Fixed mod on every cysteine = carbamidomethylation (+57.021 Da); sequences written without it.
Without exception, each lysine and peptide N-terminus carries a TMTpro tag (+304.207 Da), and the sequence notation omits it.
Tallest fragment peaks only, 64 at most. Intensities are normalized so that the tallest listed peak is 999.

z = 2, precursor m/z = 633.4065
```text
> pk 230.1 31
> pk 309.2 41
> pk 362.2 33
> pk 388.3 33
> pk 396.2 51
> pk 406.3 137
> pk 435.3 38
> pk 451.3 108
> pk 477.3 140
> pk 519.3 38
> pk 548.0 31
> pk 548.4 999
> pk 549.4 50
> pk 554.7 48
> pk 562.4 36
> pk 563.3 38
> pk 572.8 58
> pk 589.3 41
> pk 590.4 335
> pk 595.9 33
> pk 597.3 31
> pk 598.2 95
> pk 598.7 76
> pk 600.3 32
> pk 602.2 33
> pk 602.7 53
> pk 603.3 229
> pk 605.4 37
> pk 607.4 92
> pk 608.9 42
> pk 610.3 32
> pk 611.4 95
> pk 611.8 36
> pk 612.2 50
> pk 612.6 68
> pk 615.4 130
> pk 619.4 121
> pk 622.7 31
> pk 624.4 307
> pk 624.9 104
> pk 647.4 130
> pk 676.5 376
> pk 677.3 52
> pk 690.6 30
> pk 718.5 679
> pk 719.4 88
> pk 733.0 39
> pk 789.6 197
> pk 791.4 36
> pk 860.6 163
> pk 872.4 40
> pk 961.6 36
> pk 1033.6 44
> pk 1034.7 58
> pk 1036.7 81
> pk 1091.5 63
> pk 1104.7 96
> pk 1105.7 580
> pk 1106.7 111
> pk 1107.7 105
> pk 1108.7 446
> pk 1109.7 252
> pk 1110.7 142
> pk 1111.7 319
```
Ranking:
1. TALGAPK (prob. 99%)
Share of listed intensity explained: 48% | Bonds covered: 6 of 6 | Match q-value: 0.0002 | Protein: Uroporphyrinogen-III synthase / response regulator (KY5_3114c, A0A291Q926) | Protein positions: 356-362 | Taxon: Streptomyces formicae
Interpreted peaks: 406.3 = b1, 451.3 = y1, 477.3 = b2, 548.4 = y2, 549.4 = y2 iso1, 562.4 = a3, 590.4 = b3, 619.4 = y3, 624.4 = parent-H2O(2+), 647.4 = b4, 676.5 = y4, 677.3 = y4 iso1, 718.5 = b5, 719.4 = b5 iso1, 789.6 = y5, 860.6 = y6

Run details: Species: Streptomyces formicae. Experimental condition: material: whole-cell biomass; medium: SFM agar; time: 5 days growth. The protein sample was treated with trypsin for digestion. MS2 spectra: CID, acquired on Orbitrap Eclipse. Fragment tolerance: 0.5 m/z.